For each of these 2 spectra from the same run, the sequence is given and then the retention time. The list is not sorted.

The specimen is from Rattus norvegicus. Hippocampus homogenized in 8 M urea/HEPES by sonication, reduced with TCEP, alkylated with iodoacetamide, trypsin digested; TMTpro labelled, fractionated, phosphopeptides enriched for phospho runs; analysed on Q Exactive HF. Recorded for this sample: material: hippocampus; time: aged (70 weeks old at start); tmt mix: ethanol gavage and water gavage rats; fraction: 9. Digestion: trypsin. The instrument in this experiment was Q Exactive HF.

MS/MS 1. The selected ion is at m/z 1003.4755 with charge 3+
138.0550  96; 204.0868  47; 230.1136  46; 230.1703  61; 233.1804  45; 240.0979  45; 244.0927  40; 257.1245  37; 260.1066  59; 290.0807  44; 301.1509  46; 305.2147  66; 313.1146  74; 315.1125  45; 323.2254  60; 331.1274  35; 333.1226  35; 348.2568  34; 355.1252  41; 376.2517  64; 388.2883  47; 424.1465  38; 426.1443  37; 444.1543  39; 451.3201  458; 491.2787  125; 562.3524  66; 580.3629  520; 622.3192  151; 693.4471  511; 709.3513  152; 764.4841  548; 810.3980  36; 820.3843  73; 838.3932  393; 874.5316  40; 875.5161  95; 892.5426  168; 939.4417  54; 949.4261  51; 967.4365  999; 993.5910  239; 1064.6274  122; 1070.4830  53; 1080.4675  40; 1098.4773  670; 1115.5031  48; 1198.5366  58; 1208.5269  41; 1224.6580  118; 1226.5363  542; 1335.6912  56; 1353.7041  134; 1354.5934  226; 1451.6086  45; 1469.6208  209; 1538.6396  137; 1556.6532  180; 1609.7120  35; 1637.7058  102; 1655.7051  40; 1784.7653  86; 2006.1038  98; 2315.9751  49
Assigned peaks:
  451.3201 y1 +K[TMTpro]
  580.3629 y2 +E
  693.4471 y3 +L
  764.4841 y4 +A
  892.5426 y5 +Q
  993.5910 y6 +T
  1064.6274 y7 +A
  1224.6580 y8 +C[Carbamidomethyl]
  1353.7041 y9 +E
  376.2517 b1 +[TMTpro]-A
  491.2787 b2 +D
  622.3192 b3 +M
  709.3513 b4 +S
  838.3932 b5 +E
  967.4365 b6 +E
  1098.4773 b7 +M
  1226.5363 b8 +Q
  1354.5934 b9 +Q
  1469.6208 b10 +D
  1556.6532 b11 +S
  1784.7653 b13 +VE
  2315.9751 b18
  562.3524 y2-18
  874.5316 y5-18
  875.5161 y5-17
  1335.6912 y9-18
  820.3843 b5-18
  949.4261 b6-18
  1080.4675 b7-18
  1208.5269 b8-18
  1451.6086 b10-18
  1538.6396 b11-18
  1637.7058 b12-18
  348.2568 a1
  810.3980 a5
  939.4417 a6
  1070.4830 a7
  1198.5366 a8
  230.1136 int(TQ)
  244.0927 int(QD)
  257.1245 int(QQ)
  260.1066 int(MQ)
  290.0807 int(EC[Carbamidomethyl])
  301.1509 int(ATQ)
  313.1146 int(QDS-18)
  315.1125 int(C[Carbamidomethyl]AT-18)
  331.1274 int(QDS)
  333.1226 int(C[Carbamidomethyl]AT)
  305.2147 tag ion
Suggested sequence: [TMTpro]-ADMSEEMQQDSVEC[Carbamidomethyl]ATQALEK[TMTpro]
Chance of being right: 0.99
RT: 76.5 min

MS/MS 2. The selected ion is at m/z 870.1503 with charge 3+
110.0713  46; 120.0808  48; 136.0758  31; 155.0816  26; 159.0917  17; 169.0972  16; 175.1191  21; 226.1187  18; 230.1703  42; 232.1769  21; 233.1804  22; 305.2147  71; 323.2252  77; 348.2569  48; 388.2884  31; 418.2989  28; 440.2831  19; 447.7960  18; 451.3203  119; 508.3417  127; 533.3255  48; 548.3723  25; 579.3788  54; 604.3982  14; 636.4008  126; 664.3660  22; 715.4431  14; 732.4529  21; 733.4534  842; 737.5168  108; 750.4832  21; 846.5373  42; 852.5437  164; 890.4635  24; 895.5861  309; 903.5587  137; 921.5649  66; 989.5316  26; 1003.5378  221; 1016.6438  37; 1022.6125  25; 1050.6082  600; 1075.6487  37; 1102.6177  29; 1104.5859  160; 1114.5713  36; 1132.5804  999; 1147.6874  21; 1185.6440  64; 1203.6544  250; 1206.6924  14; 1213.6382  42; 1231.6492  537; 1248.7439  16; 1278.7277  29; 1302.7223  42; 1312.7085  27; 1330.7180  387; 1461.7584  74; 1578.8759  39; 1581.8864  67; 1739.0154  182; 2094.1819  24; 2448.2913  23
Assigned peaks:
  451.3203 y1 +K[TMTpro]
  508.3417 y2 +G
  579.3788 y3 +A
  636.4008 y4 +G
  733.4534 y5 +P
  846.5373 y6 +L
  903.5587 y7 +G
  1016.6438 y8 +I
  1147.6874 y9 +M
  1278.7277 y10 +M
  737.5168 b1 +[TMTpro]-K[TMTpro]
  852.5437 b2 +D
  1003.5378 b3 +C[Trioxidation]
  1132.5804 b4 +E
  1231.6492 b5 +V
  1330.7180 b6 +V
  1461.7584 b7 +M
  1114.5713 b4-18
  1213.6382 b5-18
  1312.7085 b6-18
  1104.5859 a4
  1203.6544 a5
  1302.7223 a6
  155.0816 int(PG)
  226.1187 int(PGA)
  305.2147 tag ion
Suggested sequence: [TMTpro]-K[TMTpro]DC[Trioxidation]EVVMMIGLPGAGK[TMTpro]
Chance of being right: 0.90
RT: 91.3 min